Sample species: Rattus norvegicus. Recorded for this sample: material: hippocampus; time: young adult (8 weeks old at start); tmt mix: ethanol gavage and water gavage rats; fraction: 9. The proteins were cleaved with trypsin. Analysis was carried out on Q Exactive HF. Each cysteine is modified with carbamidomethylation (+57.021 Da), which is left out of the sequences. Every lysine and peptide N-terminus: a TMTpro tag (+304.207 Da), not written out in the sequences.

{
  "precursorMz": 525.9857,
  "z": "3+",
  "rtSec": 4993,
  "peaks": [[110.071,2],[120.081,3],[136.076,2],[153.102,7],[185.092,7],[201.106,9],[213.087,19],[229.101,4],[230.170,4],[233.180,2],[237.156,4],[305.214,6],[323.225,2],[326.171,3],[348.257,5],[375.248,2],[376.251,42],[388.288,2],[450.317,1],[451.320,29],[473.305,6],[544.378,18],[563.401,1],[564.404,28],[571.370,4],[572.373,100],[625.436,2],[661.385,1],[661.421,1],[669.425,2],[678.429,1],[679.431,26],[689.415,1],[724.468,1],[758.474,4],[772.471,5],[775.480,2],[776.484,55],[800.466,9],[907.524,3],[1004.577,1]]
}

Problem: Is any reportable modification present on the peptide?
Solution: Modifications to report: none.

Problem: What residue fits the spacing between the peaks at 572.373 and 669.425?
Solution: Gap: 97.052 | Match: proline (P) | Residue mass: 97.053

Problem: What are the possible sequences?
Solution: APVPMPDLK
Reliability: 0.99

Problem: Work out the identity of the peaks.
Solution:
| m/z | ion |
|---|---|
| 185.09 | internal PD-CO |
| 201.11 | internal PM-CO |
| 213.09 | internal PD |
| 229.10 | internal PM |
| 305.21 | whole tag |
| 326.17 | internal PDL |
| 348.26 | a1 |
| 376.25 | b1 |
| 451.32 | y1 |
| 473.31 | b2 |
| 544.38 | a3 |
| 564.40 | y2 |
| 572.37 | b3 |
| 661.42 | y3-H2O |
| 669.43 | b4 |
| 679.43 | y3 |
| 758.47 | y4-H2O |
| 772.47 | a5 |
| 776.48 | y4 |
| 800.47 | b5 |
| 907.52 | y5 |
| 1004.58 | y6 |

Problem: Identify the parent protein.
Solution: Microtubule-associated protein tau (Mapt, P19332), residues 557 to 565; it is shared, with other genes numbering 1.

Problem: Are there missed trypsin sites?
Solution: None present.

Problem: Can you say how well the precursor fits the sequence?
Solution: Theoretical m/z 525.9857; mass error +0.1 ppm.